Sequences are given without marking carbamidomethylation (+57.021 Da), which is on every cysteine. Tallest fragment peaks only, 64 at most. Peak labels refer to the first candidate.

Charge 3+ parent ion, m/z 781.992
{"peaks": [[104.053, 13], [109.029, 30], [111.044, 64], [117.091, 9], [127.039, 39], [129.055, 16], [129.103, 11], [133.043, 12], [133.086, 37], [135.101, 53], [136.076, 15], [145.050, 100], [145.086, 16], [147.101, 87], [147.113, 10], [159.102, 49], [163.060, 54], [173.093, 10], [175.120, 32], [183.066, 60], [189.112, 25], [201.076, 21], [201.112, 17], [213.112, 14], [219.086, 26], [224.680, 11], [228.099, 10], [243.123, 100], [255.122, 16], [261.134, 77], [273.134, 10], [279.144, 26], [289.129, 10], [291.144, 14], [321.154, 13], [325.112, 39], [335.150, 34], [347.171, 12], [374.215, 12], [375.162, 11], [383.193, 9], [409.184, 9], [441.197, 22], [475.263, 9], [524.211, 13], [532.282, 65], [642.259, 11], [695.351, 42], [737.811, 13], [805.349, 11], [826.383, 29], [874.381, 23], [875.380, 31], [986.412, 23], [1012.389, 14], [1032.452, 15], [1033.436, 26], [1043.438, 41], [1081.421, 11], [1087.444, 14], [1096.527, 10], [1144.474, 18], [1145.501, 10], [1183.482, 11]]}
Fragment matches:
175.120 → y_1 +R
374.215 → y_3 +AQ
475.263 → y_4 +T
532.282 → y_5 +G
695.351 → y_6 +Y
826.383 → y_7 +M
986.412 → y_8 +C
1043.438 → y_9 +G
1144.474 → y_10 +T
409.184 → b_4
524.211 → b_5 +D
1012.389 → b_10
1081.421 → b_11-H2O
642.259 → b_13-H2O^2
173.093 → a_2
104.053 → imm. M
133.043 → imm. C(cam)
136.076 → imm. Y
Sequence: AEAHDQGSTDSTTGCMYGTAQR
Confidence in the match: very high
Monoisotopic mass: 2342.9492 Da
Explained intensity: 22%
Backbone bonds with an ion: 12 of 21
Precursor neutral mass: 2342.954 Da

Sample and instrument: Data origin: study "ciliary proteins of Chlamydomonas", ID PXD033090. The analysed material came from Chlamydomonas reinhardtii. Experimental condition: strain: 21gr (CC-1690, mt+); genotype: wild type; material: cilia. Protease for the digest: trypsin. Acquisition details: instrument Q Exactive HF, fragmentation HCD.